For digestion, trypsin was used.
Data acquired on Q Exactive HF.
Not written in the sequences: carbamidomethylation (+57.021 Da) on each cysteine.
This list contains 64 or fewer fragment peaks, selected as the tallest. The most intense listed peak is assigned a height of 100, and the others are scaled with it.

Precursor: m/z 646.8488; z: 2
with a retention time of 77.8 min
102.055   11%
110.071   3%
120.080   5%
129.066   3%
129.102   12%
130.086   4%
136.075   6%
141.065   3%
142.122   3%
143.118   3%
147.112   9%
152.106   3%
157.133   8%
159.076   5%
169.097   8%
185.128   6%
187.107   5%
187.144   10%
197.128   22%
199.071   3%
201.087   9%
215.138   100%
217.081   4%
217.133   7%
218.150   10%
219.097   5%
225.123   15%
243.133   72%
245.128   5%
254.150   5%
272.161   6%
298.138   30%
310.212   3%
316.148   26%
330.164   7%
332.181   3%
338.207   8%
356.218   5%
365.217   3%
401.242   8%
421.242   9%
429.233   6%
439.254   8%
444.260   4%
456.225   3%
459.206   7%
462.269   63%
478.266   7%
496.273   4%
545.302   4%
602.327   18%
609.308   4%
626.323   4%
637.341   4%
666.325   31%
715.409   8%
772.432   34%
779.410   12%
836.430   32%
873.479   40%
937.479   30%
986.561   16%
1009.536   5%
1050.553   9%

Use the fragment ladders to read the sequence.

With a charge of 2+, the precursor at m/z 646.8488 amounts to 1291.683 Da as a neutral molecule.

y-ion series, C-terminus onward, starting at 19.018 (water plus a proton):
y1 147.112: +128.094 = K
y2 218.150: +71.038 = A
y3 365.217: +147.067 = F
y4 462.269: +97.052 = P
y5 609.308: +147.039 = M(+15.99)
y6 666.325: +57.017 = G
y7 779.410: +113.085 = L/I
y8 836.430: +57.020 = G
y9 937.479: +101.049 = T
y10 1050.553: +113.074 = L/I
MH+ exceeds the last y ion by 242.14, corresponding to maybe E + L/I, or K + N; order not shown

The b ladder begins at 1.007 (a proton) and is read from the N-terminus:
b2 243.133: +242.126 = maybe E + L/I, or K + N; order not shown
b3 356.218: +113.085 = L/I

Together the steps give [242.126]LTGLGM(ox)PFAK, with each open stretch written as its mass. L is written for L/I.

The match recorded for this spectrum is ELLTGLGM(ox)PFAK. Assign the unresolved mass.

- EL: calculated 242.127, observed 242.126
Peptide mass: 1291.685 Da (calculated).

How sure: 0.99
Fragment assignments:
102.055  a1
120.080  Imm-F
129.102  y1-H2O
130.086  y1-NH3
141.065  int. TG-H2O
147.112  y1
159.076  int. TG
215.138  a2
217.133  int. PF-CO
218.150  y2
225.123  b2-H2O
243.133  b2
245.128  int. PF
254.150  int. LTG-H2O
272.161  int. LTG
338.207  b3-H2O
356.218  b3
365.217  y3
439.254  b4-H2O
444.260  y4-H2O
462.269  y4
496.273  b5-H2O
545.302  y5-CH4SO
602.327  y6-CH4SO
609.308  y5
666.325  y6
715.409  y7-CH4SO
772.432  y8-CH4SO
779.410  y7
836.430  y8
873.479  y9-CH4SO
937.479  y9
986.561  y10-CH4SO
1050.553  y10